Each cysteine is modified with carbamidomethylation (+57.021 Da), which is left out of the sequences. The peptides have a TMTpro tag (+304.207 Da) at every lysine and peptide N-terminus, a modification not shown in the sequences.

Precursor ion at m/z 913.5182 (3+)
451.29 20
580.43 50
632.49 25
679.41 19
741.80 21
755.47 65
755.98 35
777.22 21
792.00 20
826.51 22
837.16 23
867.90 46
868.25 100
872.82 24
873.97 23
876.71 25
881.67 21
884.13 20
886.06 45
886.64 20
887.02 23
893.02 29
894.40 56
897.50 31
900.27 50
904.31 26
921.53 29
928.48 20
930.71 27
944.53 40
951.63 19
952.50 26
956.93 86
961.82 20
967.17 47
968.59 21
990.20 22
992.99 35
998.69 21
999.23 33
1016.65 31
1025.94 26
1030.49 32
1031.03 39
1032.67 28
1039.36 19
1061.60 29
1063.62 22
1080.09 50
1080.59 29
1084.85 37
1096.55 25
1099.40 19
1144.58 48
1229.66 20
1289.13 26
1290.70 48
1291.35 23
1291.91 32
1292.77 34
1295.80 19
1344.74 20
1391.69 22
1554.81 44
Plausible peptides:
- EQLKGVMDNFAAFVEK, probability 99%
Molecular formula: C106[13C]21H203N23[15N]6O34S
Error: +1.2 ppm
Intensity explained: 31%
Bond coverage: 10 of 15
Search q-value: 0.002
Order not shown by the fragments: E1-L3, K4-V6, N9-F10
Peak labels:
451.29 y1
580.43 y2
632.49 b6^2
679.41 y3
755.47 b8^2
826.51 y4
886.06 b10^2
897.50 y5
921.53 b11^2
951.63 y6-NH3
956.93 b12^2
968.59 y6
1031.03 b13^2
1032.67 y13^2
1080.09 b14^2
1144.58 b15^2
1229.66 y8
1344.74 y9

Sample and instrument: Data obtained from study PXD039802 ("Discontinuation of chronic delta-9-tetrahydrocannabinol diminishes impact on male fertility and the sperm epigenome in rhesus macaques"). The biological material was derived from Macaca mulatta. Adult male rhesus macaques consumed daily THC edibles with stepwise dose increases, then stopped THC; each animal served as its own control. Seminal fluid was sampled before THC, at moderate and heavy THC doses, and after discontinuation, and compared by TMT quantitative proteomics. Experimental condition: run type: fraction series; material: seminal fluid; mixed conditions: pre-THC, moderate THC, heavy THC and post-discontinuation samples plus pooled reference. Proteins were cut into peptides with trypsin. The experiment used Orbitrap Fusion as its mass spectrometer. Fragments were measured at unit resolution, so match them within 0.5 m/z.